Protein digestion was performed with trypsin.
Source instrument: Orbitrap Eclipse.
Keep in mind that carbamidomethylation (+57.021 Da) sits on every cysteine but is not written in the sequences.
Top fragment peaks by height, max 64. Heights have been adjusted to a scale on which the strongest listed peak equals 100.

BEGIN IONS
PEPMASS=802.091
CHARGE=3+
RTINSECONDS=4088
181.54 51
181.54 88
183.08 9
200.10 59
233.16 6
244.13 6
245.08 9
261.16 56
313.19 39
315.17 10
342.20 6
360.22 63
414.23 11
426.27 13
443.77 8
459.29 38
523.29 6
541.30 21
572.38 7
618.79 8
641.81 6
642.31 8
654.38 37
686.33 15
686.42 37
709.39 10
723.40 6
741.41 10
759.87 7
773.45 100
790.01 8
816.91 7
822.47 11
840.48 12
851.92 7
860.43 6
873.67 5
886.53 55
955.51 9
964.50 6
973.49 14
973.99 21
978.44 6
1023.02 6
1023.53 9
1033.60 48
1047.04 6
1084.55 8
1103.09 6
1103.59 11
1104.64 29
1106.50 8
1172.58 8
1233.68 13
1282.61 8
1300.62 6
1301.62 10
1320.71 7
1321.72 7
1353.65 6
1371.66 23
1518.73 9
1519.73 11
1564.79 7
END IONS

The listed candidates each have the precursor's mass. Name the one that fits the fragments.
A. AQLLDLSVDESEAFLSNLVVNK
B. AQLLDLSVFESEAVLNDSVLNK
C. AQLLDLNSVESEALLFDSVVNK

Answer: A
The number of matched b and y ions is 26 for A, 10 for B and 10 for C.

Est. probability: 99%
Interpreted peaks: b2-NH3 183.08, b2 200.10, y2-NH3 244.13, internal DE 245.08, y2 261.16, b3 313.19, internal LSN 315.17, internal LLD 342.20, y3 360.22, internal SNLV 414.23, b4 426.27, y8 2+ 443.77, y4 459.29, b5-H2O 523.29, b5 541.30, y5 572.38, b6 654.38, y6 686.42, b7-H2O 723.40, b7 741.41, y7 773.45, b8-H2O 822.47, b8 840.48, y8 886.53, b9 955.51, y9 1033.60, b10 1084.55, y20 2+ 1103.09, y20 2+ isotope 1103.59, y10 1104.64, y11 1233.68, b12-H2O 1282.61, b12 1300.62, b12 isotope 1301.62, y12 1320.71, y12 isotope 1321.72, b13-H2O 1353.65, b13 1371.66, b14 1518.73, b14 isotope 1519.73, y14 1564.79